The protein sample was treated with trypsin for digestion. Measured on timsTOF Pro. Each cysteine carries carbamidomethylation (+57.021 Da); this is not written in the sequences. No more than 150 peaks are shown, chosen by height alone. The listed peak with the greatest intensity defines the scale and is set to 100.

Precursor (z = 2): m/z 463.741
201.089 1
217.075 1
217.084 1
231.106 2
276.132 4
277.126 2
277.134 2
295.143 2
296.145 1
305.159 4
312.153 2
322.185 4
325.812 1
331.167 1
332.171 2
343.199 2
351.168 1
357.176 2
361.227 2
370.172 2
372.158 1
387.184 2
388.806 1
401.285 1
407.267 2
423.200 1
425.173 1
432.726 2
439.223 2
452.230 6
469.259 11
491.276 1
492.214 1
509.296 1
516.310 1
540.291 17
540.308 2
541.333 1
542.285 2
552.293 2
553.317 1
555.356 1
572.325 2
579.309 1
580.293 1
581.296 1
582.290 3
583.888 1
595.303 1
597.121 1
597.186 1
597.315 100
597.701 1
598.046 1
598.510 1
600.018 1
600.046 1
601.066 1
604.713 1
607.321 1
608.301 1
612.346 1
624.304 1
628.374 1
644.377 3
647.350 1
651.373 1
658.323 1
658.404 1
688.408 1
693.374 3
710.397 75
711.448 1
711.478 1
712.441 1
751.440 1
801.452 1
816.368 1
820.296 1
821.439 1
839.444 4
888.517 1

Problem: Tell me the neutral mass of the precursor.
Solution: 925.467 Da, from (m/z − 1.00728) × 2.

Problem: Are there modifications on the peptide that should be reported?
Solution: No reportable modification.

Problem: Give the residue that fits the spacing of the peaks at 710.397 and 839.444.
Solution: With a residue mass of 129.043, glutamate (E) matches the gap of 129.047.

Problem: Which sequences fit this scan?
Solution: SELGAFFR (0.99)

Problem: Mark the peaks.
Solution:
- 322.19: y2
- 469.26: y3
- 540.29: y4
- 597.32: y5
- 710.40: y6
- 839.44: y7
- 217.08: b2
- 387.18: b4
- 305.16: y2-NH3
- 452.23: y3-NH3
- 580.29: y5-NH3
- 693.37: y6-NH3
- 821.44: y7-H2O
- 312.15: b3-H2O
- 276.13: internal GAF
- 295.14: internal FF
- 423.20: internal GAFF

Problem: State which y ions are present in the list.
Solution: y2, y3, y4, y5, y6 and y7.

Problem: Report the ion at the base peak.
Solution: The m/z 597.315 peak is y5, meaning the last 5 residues (GAFFR), charge 1+.